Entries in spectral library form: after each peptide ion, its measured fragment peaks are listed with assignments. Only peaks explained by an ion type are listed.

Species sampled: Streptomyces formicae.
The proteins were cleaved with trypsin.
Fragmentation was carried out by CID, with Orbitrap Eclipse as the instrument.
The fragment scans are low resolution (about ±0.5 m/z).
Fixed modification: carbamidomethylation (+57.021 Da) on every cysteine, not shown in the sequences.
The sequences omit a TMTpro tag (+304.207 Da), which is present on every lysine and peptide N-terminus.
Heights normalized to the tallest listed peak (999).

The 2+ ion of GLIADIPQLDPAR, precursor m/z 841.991
1. 325.27; 22 <y3-18>
2. 343.14; 496 <y3>
3. 362.18; 53 <b1>
4. 447.31; 29 <a2>
5. 475.28; 139 <b2>
6. 560.34; 25 <a3>
7. 588.42; 229 <b3>
8. 659.45; 101 <b4>
9. 774.45; 962 <b5>
10. 775.44; 73 <b5 isotope>
11. 796.40; 302 <y7>
12. 797.32; 32 <y7 isotope>
13. 859.53; 38 <a6>
14. 887.61; 424 <b6>
15. 888.58; 32 <b6 isotope>
16. 909.50; 823 <y8>
17. 1024.49; 82 <y9>
18. 1095.53; 214 <y10>
19. 1096.58; 29 <y10 isotope>
20. 1112.60; 37 <b8>
21. 1208.63; 186 <y11>
22. 1209.49; 17 <y11 isotope>
23. 1225.72; 40 <b9>
24. 1321.71; 67 <y12>
25. 1340.79; 999 <b10>
26. 1508.81; 28 <b12>
Conf.: 0.99

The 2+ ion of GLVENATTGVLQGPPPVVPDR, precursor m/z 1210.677
1. 362.25; 85 <b1>
2. 387.20; 337 <y3>
3. 388.18; 77 <y3 isotope>
4. 447.31; 90 <a2>
5. 475.35; 313 <b2>
6. 476.39; 104 <b2 isotope>
7. 486.24; 213 <y4>
8. 487.32; 87 <y4 isotope>
9. 574.43; 379 <b3>
10. 575.51; 105 <b3 isotope>
11. 682.32; 113 <y6>
12. 703.41; 450 <b4>
13. 704.37; 144 <b4 isotope>
14. 779.45; 211 <y7>
15. 817.49; 349 <b5>
16. 818.53; 180 <b5 isotope>
17. 860.50; 113 <a6>
18. 876.51; 913 <y8>
19. 888.51; 530 <b6>
20. 889.51; 303 <b6 isotope>
21. 933.54; 999 <y9>
22. 989.57; 338 <b7>
23. 990.48; 195 <b7 isotope>
24. 1044.54; 184 <y10-17>
25. 1061.60; 387 <y10>
26. 1062.59; 464 <a8>
27. 1072.64; 193 <b8-18>
28. 1090.56; 276 <b8>
29. 1129.62; 80 <b9-18>
30. 1130.54; 89 <b9-17>
31. 1147.62; 351 <b9>
32. 1148.64; 206 <b9 isotope>
33. 1174.64; 608 <y11>
34. 1218.67; 79 <a10>
35. 1246.67; 662 <b10>
36. 1273.62; 78 <y12>
37. 1330.74; 404 <y13>
38. 1359.78; 459 <b11>
39. 1431.78; 316 <y14>
40. 1469.78; 83 <b12-18>
41. 1487.83; 703 <b12>
42. 1527.82; 113 <b13-17>
43. 1532.84; 342 <y15>
44. 1544.79; 597 <b13>
45. 1603.85; 210 <y16>
46. 1700.91; 76 <y17-17>
47. 1701.83; 87 <y17-17 isotope>
48. 1717.87; 207 <y17>
49. 1846.92; 181 <y18>
50. 1935.04; 107 <b17>
Conf.: 0.99

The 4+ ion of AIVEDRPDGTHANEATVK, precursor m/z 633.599
1. 451.29; 716 <y1>
2. 452.34; 55 <y1 isotope>
3. 550.37; 416 <y2>
4. 551.46; 68 <y2 isotope>
5. 560.97; 416 <b13^3+>
6. 600.78; 188 <b8^2+>
7. 604.32; 381 <b14^3+>
8. 651.46; 525 <y3>
9. 655.45; 999 <b16-18^3+>
10. 661.28; 425 <b16^3+>
11. 717.44; 144 <b4>
12. 722.44; 179 <y4>
13. 723.52; 47 <y4 isotope>
14. 748.45; 251 <b11^2+>
15. 783.89; 198 <b12^2+>
16. 832.44; 64 <b5>
17. 851.49; 93 <y5>
Conf.: 0.99

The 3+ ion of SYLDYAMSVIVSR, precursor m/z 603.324
1. 175.09; 21 <y1>
2. 262.14; 171 <y2>
3. 361.17; 287 <y3>
4. 362.13; 34 <y3 isotope>
5. 396.25; 48 <y7^2+>
6. 473.75; 190 <b5^2+>
7. 474.31; 749 <y4>
8. 475.23; 125 <y4 isotope>
9. 500.28; 35 <b6-18^2+>
10. 509.34; 999 <b6^2+>
11. 513.25; 49 <y9^2+>
12. 555.31; 21 <b2>
13. 573.39; 239 <y5>
14. 574.66; 246 <b7^2+>
15. 609.27; 183 <b8-18^2+>
16. 618.31; 158 <b8^2+ or y11-18^2+>
17. 658.83; 891 <b9-18^2+>
18. 660.43; 335 <y6>
19. 661.35; 91 <y6 isotope>
20. 667.87; 169 <b9^2+>
21. 668.45; 63 <b3>
22. 724.39; 464 <b10^2+>
23. 773.87; 443 <b11^2+>
24. 783.49; 186 <b4>
25. 784.40; 28 <b4 isotope>
26. 791.45; 254 <y7>
27. 792.36; 46 <y7 isotope>
28. 817.36; 179 <b12^2+>
29. 844.57; 20 <y8-18>
30. 862.48; 83 <y8>
31. 863.52; 21 <y8 isotope>
32. 946.48; 63 <b5>
33. 947.44; 27 <b5 isotope>
34. 1017.47; 159 <b6>
35. 1217.67; 27 <b8-18>
36. 1218.62; 12 <b8-18 isotope>
Conf.: 0.99

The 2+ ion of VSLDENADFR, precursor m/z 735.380
1. 305.20; 45 <y2-17>
2. 322.12; 570 <y2>
3. 404.27; 124 <b1>
4. 419.23; 22 <y3-18>
5. 622.34; 66 <y5>
6. 691.37; 23 <a4>
7. 719.39; 236 <b4>
8. 720.20; 54 <b4 isotope>
9. 726.41; 125 <parent-18^2+>
10. 751.39; 152 <y6>
11. 752.34; 31 <y6 isotope>
12. 979.48; 33 <y8>
13. 1033.40; 41 <b7>
14. 1066.40; 182 <y9>
15. 1067.47; 43 <y9 isotope>
16. 1131.46; 26 <b8-17>
17. 1148.51; 999 <b8>
18. 1149.56; 134 <b8 isotope>
19. 1295.68; 28 <b9>
Conf.: 0.99

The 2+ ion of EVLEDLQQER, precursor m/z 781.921
1. 415.21; 50 <y3-17>
2. 432.21; 33 <y3>
3. 434.27; 222 <b1>
4. 505.34; 27 <a2>
5. 533.45; 51 <b2>
6. 646.34; 162 <b3>
7. 673.41; 999 <y5>
8. 674.44; 80 <y5 isotope>
9. 788.38; 69 <y6>
10. 890.51; 853 <b5>
11. 891.50; 71 <b5 isotope>
12. 917.61; 103 <y7>
13. 1003.54; 67 <b6>
14. 1030.59; 161 <y8>
15. 1129.54; 303 <y9>
16. 1130.48; 34 <y9 isotope>
17. 1131.54; 108 <b7>
18. 1132.56; 69 <b7 isotope>
19. 1259.66; 55 <b8>
20. 1388.69; 224 <b9>
21. 1389.66; 47 <b9 isotope>
Conf.: 0.99